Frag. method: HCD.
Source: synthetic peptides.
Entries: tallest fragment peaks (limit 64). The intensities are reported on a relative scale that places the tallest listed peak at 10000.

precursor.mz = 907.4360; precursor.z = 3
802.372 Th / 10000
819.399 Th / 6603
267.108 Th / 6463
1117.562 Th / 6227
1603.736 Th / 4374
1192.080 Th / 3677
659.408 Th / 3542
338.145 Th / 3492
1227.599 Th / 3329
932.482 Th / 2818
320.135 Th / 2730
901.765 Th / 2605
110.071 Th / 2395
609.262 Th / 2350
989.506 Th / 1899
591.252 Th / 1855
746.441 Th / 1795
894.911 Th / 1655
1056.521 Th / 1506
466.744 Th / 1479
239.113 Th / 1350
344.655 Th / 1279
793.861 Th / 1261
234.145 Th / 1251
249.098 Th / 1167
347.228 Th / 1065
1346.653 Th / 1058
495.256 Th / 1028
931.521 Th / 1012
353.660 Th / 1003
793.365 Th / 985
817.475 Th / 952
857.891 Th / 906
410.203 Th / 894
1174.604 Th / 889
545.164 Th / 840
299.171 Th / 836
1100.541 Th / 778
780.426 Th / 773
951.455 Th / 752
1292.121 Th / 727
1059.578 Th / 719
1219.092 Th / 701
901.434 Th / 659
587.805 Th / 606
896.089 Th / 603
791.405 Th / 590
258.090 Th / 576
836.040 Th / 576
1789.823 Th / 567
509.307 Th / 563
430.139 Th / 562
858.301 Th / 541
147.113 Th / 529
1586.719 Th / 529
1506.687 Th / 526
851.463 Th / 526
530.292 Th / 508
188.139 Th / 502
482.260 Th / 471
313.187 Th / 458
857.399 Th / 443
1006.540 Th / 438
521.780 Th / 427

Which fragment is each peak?
y1 +K 147.113; y2 +S 234.145; y3 +L 347.228; y6 +PSK 659.408; y7 +S 746.441; y8 +A 817.475; y9 +N 931.521; y10 +Q 1059.578; y10 2+ 530.292; y11 +D 1174.604; y11 2+ 587.805; y13 +GD 1346.653; y14 +C(+57.02) 1506.687; y15 +P 1603.736; y15 2+ 802.372; y17 2+ +GQ 894.911; y18 2+ +L 951.455; y20 2+ +PI 1056.521; y23 2+ +PSS 1192.080; y24 2+ +A 1227.599; y25 2+ +E 1292.121; b2 +HE 267.108; b3 +A 338.145; b6 +PSS 609.262; b7 2+ +P 353.660; b8 +I 819.399; b8 2+ 410.203; b9 +L 932.482; b9 2+ 466.744; b10 +G 989.506; b10 2+ 495.256; b11 +Q 1117.562; y10-NH3 2+ 521.780; y15-NH3 1586.719; y15-H2O 2+ 793.365; y15-NH3 2+ 793.861; y16-H2O 2+ 857.399; y16-NH3 2+ 857.891; y24-NH3 2+ 1219.092; b2-H2O 249.098; b3-H2O 320.135; b6-H2O 591.252; b7-H2O 2+ 344.655; b11-NH3 1100.541; a2 239.113; a8 791.405; precursor-H2O 3+ 901.434; precursor-NH3 3+ 901.765; int PC(+57.02) 258.090; int LGQ 299.171; int PSK 313.187; int PC(+57.02)GD 430.139; int PSSPI 482.260; int PILGQ 509.307; int PC(+57.02)GDD 545.164; immonium H 110.071

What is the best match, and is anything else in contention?
HEAPSSPILGQPC(+57.02)GDDQNASPSKLSK
Probability: 99%
Alternative assignments: nothing close

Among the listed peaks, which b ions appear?
b2, b3, b6, b7, b8, b9, b10 and b11.